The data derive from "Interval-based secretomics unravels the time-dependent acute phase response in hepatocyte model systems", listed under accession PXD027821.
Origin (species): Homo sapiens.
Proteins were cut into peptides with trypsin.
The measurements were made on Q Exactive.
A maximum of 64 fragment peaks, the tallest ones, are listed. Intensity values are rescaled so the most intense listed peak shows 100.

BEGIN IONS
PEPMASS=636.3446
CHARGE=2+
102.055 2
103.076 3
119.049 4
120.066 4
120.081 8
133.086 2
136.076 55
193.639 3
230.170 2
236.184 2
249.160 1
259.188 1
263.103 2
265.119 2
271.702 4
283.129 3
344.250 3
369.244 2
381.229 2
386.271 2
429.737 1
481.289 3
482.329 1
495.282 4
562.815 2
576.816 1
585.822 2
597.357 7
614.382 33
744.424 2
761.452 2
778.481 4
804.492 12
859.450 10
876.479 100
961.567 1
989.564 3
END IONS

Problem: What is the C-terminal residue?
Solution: Threonine (T).

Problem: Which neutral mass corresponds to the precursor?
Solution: By the relation M = (m/z − 1.00728) × 2, M is 1270.675 Da.

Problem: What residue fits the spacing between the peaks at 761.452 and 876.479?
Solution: The gap is 115.027, which matches aspartate (D), residue mass 115.027.

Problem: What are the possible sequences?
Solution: (tmt)-RIDFDLYT
Reliability: very strong, 99%

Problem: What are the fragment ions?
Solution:
120.066 y1
283.129 y2
386.271 b1
614.382 b3
761.452 b4
381.229 b4²⁺
876.479 b5
989.564 b6
495.282 b6²⁺
576.816 b7²⁺
102.055 y1-H2O
265.119 y2-H2O
482.329 b2-NH3
597.357 b3-NH3
744.424 b4-NH3
859.450 b5-NH3
429.737 b5-H2O²⁺
961.567 a6
263.103 internal-DF
120.081 immonium F
136.076 immonium Y
230.170 tag ion

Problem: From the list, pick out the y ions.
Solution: y1 and y2.